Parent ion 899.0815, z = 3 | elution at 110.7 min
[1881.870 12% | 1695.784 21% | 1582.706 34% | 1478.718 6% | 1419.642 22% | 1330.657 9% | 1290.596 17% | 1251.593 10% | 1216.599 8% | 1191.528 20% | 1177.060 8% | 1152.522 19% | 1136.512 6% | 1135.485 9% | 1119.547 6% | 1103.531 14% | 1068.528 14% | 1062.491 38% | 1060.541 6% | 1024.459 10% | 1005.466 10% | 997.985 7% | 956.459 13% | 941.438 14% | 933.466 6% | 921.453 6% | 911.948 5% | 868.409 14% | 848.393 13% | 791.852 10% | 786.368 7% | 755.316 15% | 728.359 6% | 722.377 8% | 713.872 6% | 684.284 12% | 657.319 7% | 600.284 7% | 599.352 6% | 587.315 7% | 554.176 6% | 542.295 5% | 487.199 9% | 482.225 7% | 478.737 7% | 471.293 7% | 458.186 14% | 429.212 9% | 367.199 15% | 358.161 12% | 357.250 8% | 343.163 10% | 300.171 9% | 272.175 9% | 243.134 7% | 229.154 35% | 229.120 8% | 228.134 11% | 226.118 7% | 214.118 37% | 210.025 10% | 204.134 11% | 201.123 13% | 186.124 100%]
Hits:
* NVEDIELWLYEVEGHLASDDYGK selected as M+1 [very likely]
Elemental formula: C121H176N28O42
Calculated mass: 2693.2497 Da
Cleavages seen: 18 of 22
Species: Homo sapiens
Measured neutral mass: 2694.223 Da (M+1 peak)
Interpreted peaks: a2+ = 186.124 | int(VE-CO) = 201.123 | y2+ = 204.134 | b2+ = 214.118 | int(VE) = 229.120 | int(IE) = 243.134 | int(LW-CO) = 272.175 | int(LW) = 300.171 | b3+ = 343.163 | int(EDI) = 358.161 | y3+ = 367.199 | int(ELW) = 429.212 | b4+ = 458.186 | y4+ = 482.225 | int(IELW) = 542.295 | y6+ = 684.284 | y7+ = 755.316 | y14++ = 791.852 | y15++ = 848.393 | y8+ = 868.409 | y16++ = 941.438 | y17++ = 997.985 | y9+ = 1005.466 | y10+ = 1062.491 | y11+ = 1191.528 | y12+ = 1290.596 | y13+ = 1419.642 | y14+ = 1582.706 | y15+ = 1695.784 | y16+ = 1881.870

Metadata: This one is from Homo sapiens. Sample conditions: material: lung tissue; clinical group: adjacent non-malignant lung tissue; method: nanoLC-MS/MS, Q Exactive Plus, data-dependent, label-free. Digestion of the proteins employed trypsin. Fragmentation mode: HCD.